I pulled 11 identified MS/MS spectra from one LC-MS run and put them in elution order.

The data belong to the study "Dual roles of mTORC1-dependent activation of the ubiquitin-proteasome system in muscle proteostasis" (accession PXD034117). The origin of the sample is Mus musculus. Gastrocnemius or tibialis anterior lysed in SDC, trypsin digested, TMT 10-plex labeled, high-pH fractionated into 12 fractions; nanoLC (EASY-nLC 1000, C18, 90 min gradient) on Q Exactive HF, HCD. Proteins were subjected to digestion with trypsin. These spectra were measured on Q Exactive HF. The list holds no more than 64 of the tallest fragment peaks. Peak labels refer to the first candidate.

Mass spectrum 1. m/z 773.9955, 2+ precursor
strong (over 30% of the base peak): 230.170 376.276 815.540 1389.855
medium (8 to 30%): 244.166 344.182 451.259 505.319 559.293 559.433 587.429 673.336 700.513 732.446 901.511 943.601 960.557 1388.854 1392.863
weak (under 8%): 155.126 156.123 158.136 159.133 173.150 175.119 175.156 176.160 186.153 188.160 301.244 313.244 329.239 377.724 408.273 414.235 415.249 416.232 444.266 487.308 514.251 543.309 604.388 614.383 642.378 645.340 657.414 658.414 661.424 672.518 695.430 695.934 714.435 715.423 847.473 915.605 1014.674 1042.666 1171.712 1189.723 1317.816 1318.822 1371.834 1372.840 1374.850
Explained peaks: 230.170 [tag ion]; 376.276 [y1]; 487.308 [y2-H2O]; 505.319 [y2]; 559.433 [a1]; 587.429 [b1]; 604.388 [y3]; 672.518 [a2]; 700.513 [b2]; 714.435 [y4-H2O]; 715.423 [y4-NH3]; 732.446 [y4]; 815.540 [b3]; 847.473 [y5]; 915.605 [a4]; 943.601 [b4]; 960.557 [y6]; 1014.674 [a5]; 1042.666 [b5]; 1171.712 [b6]
Suggested sequence: [+229.1629]-K[+229.1629]LDQVEK[+229.1629]
Estimated confidence: almost certain, 99%
Monoisotopic mass: 1545.9699 Da
Error: +4.2 ppm
Matched intensity: 51%
Protein match: ATP synthase peripheral stalk subunit OSCP, mitochondrial (Atp5po, Q9DB20)

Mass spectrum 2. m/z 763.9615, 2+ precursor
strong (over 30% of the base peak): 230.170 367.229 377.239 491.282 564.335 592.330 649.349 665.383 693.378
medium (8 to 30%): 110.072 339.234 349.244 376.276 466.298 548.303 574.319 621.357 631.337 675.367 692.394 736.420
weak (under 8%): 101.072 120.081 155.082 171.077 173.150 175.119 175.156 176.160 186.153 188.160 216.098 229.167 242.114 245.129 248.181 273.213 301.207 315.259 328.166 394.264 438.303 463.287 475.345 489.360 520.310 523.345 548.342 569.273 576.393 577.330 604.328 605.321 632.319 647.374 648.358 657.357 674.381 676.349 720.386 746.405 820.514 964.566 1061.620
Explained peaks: 110.072 [imm. H]; 120.081 [imm. F]; 230.170 [tag ion]; 339.234 [a1]; 367.229 [b1]; 376.276 [y1]; 438.303 [a2]; 466.298 [b2]; 475.345 [y2]; 576.393 [y3]; 820.514 [y5]; 964.566 [y7]; 1061.620 [y8]
Suggested sequence: [+229.1629]-HVPGSPFTVK[+229.1629]
Estimated confidence: almost certain, 99%
Monoisotopic mass: 1525.9022 Da
Error: +4.1 ppm
Matched intensity: 30%

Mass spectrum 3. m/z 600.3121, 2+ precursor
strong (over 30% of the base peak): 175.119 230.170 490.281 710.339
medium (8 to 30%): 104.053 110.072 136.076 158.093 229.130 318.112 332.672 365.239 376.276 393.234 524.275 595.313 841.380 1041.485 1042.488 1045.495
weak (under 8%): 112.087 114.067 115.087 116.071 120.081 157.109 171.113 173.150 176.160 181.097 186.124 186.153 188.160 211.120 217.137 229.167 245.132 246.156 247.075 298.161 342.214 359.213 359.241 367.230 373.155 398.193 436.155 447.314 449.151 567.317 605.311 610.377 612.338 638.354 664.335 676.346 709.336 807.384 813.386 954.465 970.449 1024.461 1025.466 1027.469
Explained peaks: 104.053 [imm. M]; 112.087 [imm. R-NH3]; 136.076 [imm. Y]; 157.109 [y1-H2O]; 158.093 [y1-NH3]; 175.119 [y1]; 217.137 [MI-CO internal]; 229.130 [y2-NH3]; 230.170 [tag ion]; 245.132 [MI internal]; 246.156 [y2]; 247.075 [DM internal]; 318.112 [MAD internal]; 342.214 [y3-NH3]; 359.241 [y3]; 365.239 [a1]; 393.234 [b1]; 449.151 [MADM internal]; 490.281 [y4]; 524.275 [b2]; 567.317 [a3]; 595.313 [b3]; 605.311 [y5]; 676.346 [y6]; 710.339 [b4]; 807.384 [y7]; 813.386 [a5]; 841.380 [b5]; 954.465 [b6]
Suggested sequence: [+229.1629]-YMADMIAR
Estimated confidence: almost certain, 99%
Monoisotopic mass: 1198.6041 Da
Error: +4.6 ppm
Matched intensity: 73%
Protein match: Carboxymethylenebutenolidase homolog (Cmbl, Q8R1G2)

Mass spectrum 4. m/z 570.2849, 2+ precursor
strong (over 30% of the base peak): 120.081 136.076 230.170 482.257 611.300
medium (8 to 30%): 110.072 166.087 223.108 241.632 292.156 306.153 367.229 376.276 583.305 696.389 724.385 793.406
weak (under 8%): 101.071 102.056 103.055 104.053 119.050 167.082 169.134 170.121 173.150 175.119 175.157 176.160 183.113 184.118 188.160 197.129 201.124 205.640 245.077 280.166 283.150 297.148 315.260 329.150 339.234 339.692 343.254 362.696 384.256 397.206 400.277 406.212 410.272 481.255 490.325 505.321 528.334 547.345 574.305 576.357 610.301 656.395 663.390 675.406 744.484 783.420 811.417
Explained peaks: 102.056 [imm. E]; 110.072 [imm. H]; 120.081 [imm. F]; 136.076 [imm. Y]; 166.087 [y1]; 183.113 [LS-H2O internal]; 201.124 [LS internal]; 230.170 [tag ion]; 245.077 [DE internal]; 329.150 [y2]; 339.234 [a1]; 362.696 [b4²⁺]; 367.229 [b1]; 397.206 [b5-H2O²⁺]; 406.212 [b5²⁺]; 482.257 [b2]; 583.305 [a3]; 611.300 [b3]; 696.389 [a4]; 724.385 [b4]; 783.420 [a5]; 793.406 [b5-H2O]; 811.417 [b5]
Suggested sequence: [+229.1629]-HDELSYF
Estimated confidence: almost certain, 99%
Monoisotopic mass: 1138.5498 Da
Error: +4.8 ppm
Matched intensity: 70%
Protein match: Cystatin-B (Cstb, Q62426)

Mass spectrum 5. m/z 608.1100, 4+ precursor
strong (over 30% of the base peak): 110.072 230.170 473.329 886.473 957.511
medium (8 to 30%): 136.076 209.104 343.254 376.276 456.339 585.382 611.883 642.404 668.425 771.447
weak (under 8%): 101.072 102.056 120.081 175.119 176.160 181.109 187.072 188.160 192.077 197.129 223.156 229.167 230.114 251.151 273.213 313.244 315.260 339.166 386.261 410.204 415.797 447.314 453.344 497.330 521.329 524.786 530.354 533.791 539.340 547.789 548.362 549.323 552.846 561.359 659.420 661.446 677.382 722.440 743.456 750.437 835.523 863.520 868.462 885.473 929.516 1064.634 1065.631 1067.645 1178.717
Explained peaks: 101.072 [imm. Q]; 102.056 [imm. E]; 110.072 [imm. H]; 136.076 [imm. Y]; 181.109 [AH-CO internal]; 187.072 [EG internal]; 209.104 [AH internal]; 223.156 [HL-CO internal]; 230.114 [TQ internal]; 230.170 [tag ion]; 251.151 [HL internal]; 315.260 [a1]; 343.254 [b1]; 376.276 [y1]; 415.797 [y3²⁺]; 456.339 [b2]; 473.329 [y2]; 497.330 [y4²⁺]; 521.329 [YK[+229.1629] internal]; 547.789 [b8²⁺]; 552.846 [y5-NH3²⁺]; 561.359 [y5²⁺]; 585.382 [b3]; 611.883 [y6²⁺]; 642.404 [b4]; 659.420 [y7-H2O²⁺]; 668.425 [y7²⁺]; 743.456 [a5]; 750.437 [TQYK[+229.1629] internal]; 771.447 [b5]; 868.462 [b6-H2O]; 886.473 [b6]; 929.516 [a7]; 957.511 [b7]
Suggested sequence: [+229.1629]-LLEGEDAHLTQYK[+229.1629]PK[+229.1629]
Estimated confidence: almost certain, 99%
Monoisotopic mass: 2428.3934 Da
Error: +7.2 ppm
Matched intensity: 83%
Protein match: Keratin, type I cytoskeletal 17 (Krt17, Q9QWL7)

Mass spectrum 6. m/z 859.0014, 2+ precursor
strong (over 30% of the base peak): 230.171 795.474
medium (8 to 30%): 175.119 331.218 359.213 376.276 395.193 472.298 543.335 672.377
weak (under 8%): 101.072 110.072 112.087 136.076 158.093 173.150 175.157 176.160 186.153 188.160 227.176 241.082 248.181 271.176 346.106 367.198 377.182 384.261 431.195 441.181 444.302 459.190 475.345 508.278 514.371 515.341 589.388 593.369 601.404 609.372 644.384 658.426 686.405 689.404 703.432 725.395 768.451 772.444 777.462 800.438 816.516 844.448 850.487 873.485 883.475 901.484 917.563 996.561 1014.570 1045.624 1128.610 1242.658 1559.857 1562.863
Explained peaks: 101.072 [imm. Q]; 230.171 [tag ion]; 331.218 [a1]; 359.213 [b1]; 376.276 [y1]; 444.302 [a2]; 472.298 [b2]; 475.345 [y2]; 515.341 [a3]; 543.335 [b3]; 589.388 [y3]; 644.384 [a4]; 672.377 [b4]; 686.405 [y4-NH3]; 703.432 [y4]; 772.444 [a5]; 800.438 [b5]; 816.516 [y5]; 850.487 [p-NH3²⁺]; 873.485 [a6]; 883.475 [b6-H2O]; 901.484 [b6]; 917.563 [y6]; 996.561 [b7-H2O]; 1014.570 [b7]; 1045.624 [y7]; 1128.610 [b8]; 1242.658 [b9]
Suggested sequence: [+229.1629]-ELAEQTLNNVK[+229.1629]
Estimated confidence: almost certain, 99%
Monoisotopic mass: 1715.9823 Da
Error: +3.4 ppm
Matched intensity: 46%
Protein match: ATP-dependent RNA helicase DDX1 (Ddx1, Q91VR5)

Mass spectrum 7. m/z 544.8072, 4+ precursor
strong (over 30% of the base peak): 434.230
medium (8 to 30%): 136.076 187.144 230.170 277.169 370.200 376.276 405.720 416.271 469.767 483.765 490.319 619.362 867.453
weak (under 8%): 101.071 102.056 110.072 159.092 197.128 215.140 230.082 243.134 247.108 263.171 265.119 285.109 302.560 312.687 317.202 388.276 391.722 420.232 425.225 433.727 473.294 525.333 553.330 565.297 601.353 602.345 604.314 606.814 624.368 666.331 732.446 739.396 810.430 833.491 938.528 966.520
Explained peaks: 102.056 [imm. E]; 110.072 [imm. H]; 136.076 [imm. Y]; 187.144 [TI-CO internal]; 197.128 [TI-H2O internal]; 215.140 [TI internal]; 230.170 [tag ion]; 243.134 [LE internal]; 247.108 [YT-H2O internal]; 265.119 [YT internal]; 277.169 [b3²⁺]; 312.687 [b4²⁺]; 317.202 [b1]; 370.200 [b5²⁺]; 376.276 [y1]; 388.276 [a2]; 405.720 [b6²⁺]; 416.271 [b2]; 425.225 [b7-H2O²⁺]; 434.230 [b7²⁺]; 473.294 [y2-NH3]; 483.765 [b8²⁺]; 490.319 [y2]; 525.333 [a3]; 553.330 [b3]; 565.297 [b9²⁺]; 601.353 [y3-H2O]; 606.814 [b10-H2O²⁺]; 619.362 [y3]; 624.368 [b4]; 732.446 [y4]; 739.396 [b5]; 810.430 [b6]; 833.491 [y5]; 867.453 [b7]; 938.528 [a8]; 966.520 [b8]
Suggested sequence: [+229.1629]-SVHADAGVYTITLENK[+229.1629]
Estimated confidence: almost certain, 99%
Monoisotopic mass: 2175.1941 Da
Error: +2.6 ppm
Matched intensity: 90%
Protein match: Titin (Ttn, A2ASS6)

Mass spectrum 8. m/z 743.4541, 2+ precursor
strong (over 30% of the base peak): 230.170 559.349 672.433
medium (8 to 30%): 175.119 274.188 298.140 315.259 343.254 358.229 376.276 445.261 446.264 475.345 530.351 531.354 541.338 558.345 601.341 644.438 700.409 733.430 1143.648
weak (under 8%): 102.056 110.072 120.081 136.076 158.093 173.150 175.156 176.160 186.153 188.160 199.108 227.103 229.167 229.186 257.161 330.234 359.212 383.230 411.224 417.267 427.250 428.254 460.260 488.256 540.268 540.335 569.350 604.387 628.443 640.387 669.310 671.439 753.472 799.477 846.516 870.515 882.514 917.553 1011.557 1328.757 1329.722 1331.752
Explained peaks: 102.056 [imm. E]; 230.170 [tag ion]; 298.140 [PEA internal]; 315.259 [a1]; 343.254 [b1]; 376.276 [y1]; 411.224 [PEAI internal]; 475.345 [y2]; 540.268 [PEAIE internal]; 569.350 [b3]; 604.387 [y3]; 640.387 [b4]; 669.310 [PEAIEE internal]; 733.430 [y4]; 753.472 [b5]; 846.516 [y5]; 882.514 [b6]; 917.553 [y6]; 1011.557 [b7]; 1143.648 [y8]
Suggested sequence: [+229.1629]-LPEAIEEVK[+229.1629]
Estimated confidence: almost certain, 99%
Monoisotopic mass: 1484.8856 Da
Error: +5.4 ppm
Matched intensity: 39%
Protein match: Glyoxylate reductase/hydroxypyruvate reductase (Grhpr, Q91Z53)
Looks chimeric with: [+229.1629]-EELVVAVEDVR (2+, m/z 743.92): 175.119 [y1]; 274.188 [y2]; 488.256 [b2]; 601.341 [b3]; 700.409 [b4]; 799.477 [b5]; 870.515 [b6]

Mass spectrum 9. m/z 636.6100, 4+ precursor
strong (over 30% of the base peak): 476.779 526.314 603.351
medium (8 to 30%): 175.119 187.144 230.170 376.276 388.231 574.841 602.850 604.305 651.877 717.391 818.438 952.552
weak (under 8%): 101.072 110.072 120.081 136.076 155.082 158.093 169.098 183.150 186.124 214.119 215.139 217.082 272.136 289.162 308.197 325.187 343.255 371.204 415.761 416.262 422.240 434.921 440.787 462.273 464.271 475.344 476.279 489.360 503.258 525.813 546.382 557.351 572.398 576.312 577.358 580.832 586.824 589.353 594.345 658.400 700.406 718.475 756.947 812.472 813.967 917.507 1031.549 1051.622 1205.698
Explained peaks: 136.076 [imm. Y]; 155.082 [PG internal]; 158.093 [y1-NH3]; 175.119 [y1]; 186.124 [NV-CO internal]; 187.144 [TI-CO internal]; 214.119 [NV internal]; 215.139 [TI internal]; 217.082 [TD internal]; 230.170 [tag ion]; 272.136 [y2-NH3]; 289.162 [y2]; 308.197 [PPL internal]; 325.187 [PLN internal]; 371.204 [y3-NH3]; 388.231 [y3]; 422.240 [PPLN internal]; 462.273 [PGPPL internal]; 476.779 [b4²⁺]; 503.258 [y4]; 526.314 [b5²⁺]; 574.841 [b6²⁺]; 576.312 [PGPPLN internal]; 594.345 [b7-H2O²⁺]; 603.351 [b7²⁺]; 604.305 [y5]; 651.877 [b8²⁺]; 700.406 [b9²⁺]; 717.391 [y6]; 756.947 [b10²⁺]; 813.967 [b11²⁺]; 818.438 [y7]; 917.507 [y8]; 952.552 [b4]; 1031.549 [y9]; 1051.622 [b5]; 1205.698 [b7]
Suggested sequence: [+229.1629]-SK[+229.1629]YDVPGPPLNVTITDVNR
Estimated confidence: highly likely, 90%
Monoisotopic mass: 2542.4161 Da
Error: -2.0 ppm
Matched intensity: 80%
Protein match: Titin (Ttn, A2ASS6)

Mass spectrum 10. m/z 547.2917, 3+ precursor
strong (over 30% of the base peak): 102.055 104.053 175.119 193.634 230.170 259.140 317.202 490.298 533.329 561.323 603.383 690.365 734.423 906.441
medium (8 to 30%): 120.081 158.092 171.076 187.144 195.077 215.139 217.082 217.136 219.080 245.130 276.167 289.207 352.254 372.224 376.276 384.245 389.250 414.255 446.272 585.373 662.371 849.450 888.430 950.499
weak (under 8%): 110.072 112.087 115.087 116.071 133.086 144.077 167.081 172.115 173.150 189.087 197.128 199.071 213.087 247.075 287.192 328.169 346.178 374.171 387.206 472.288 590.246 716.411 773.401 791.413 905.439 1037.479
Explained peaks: 102.055 [imm. E]; 104.053 [imm. M]; 112.087 [imm. R-NH3]; 120.081 [imm. F]; 158.092 [y1-NH3]; 175.119 [y1]; 187.144 [LT-CO internal]; 189.087 [TD-CO internal]; 197.128 [LT-H2O internal]; 199.071 [TD-H2O internal]; 215.139 [LT internal]; 217.082 [TD internal]; 219.080 [DM-CO internal]; 230.170 [tag ion]; 245.130 [PF internal]; 247.075 [DM internal]; 259.140 [y2-NH3]; 276.167 [y2]; 289.207 [a1]; 317.202 [b1]; 328.169 [MLT-H2O internal]; 346.178 [MLT internal]; 372.224 [y3-NH3]; 374.171 [PFE internal]; 389.250 [y3]; 414.255 [b2]; 472.288 [y4-H2O]; 490.298 [y4]; 533.329 [a3]; 561.323 [b3]; 585.373 [y5-H2O]; 590.246 [PFETD internal]; 603.383 [y5]; 662.371 [a4]; 690.365 [b4]; 716.411 [y6-H2O]; 734.423 [y6]; 773.401 [b5-H2O]; 791.413 [b5]; 849.450 [y7]; 888.430 [b6-H2O]; 906.441 [b6]; 950.499 [y8]; 1037.479 [b7]
Suggested sequence: [+229.1629]-SPFETDMLTLTR
Estimated confidence: almost certain, 99%
Monoisotopic mass: 1638.8490 Da
Error: +2.6 ppm
Matched intensity: 84%
Protein match: Fructose-1,6-bisphosphatase isozyme 2 (Fbp2, P70695)

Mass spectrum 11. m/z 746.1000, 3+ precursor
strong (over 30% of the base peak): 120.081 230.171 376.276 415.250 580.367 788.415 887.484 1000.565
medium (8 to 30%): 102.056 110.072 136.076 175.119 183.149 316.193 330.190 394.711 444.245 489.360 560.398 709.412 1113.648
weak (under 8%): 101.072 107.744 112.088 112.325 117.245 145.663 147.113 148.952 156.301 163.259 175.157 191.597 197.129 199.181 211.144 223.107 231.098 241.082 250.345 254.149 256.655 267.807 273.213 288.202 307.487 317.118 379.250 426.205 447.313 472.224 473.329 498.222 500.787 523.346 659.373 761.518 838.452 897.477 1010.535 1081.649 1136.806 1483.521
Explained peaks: 101.072 [imm. Q]; 102.056 [imm. E]; 120.081 [imm. F]; 230.171 [tag ion]; 231.098 [TE internal]; 376.276 [y1]; 415.250 [b2]; 523.346 [y2]; 580.367 [y3]; 659.373 [b4]; 709.412 [y4]; 788.415 [b5]; 838.452 [y5]; 887.484 [b6]; 1000.565 [b7]; 1010.535 [y7]; 1113.648 [b8]
Suggested sequence: [+229.1629]-GQPFEVLLIATEEGFK[+229.1629]
Estimated confidence: highly likely, 90%
Monoisotopic mass: 2235.2557 Da
Error: +10.1 ppm
Matched intensity: 62%
Protein match: Galectin-7 (Lgals7, O54974)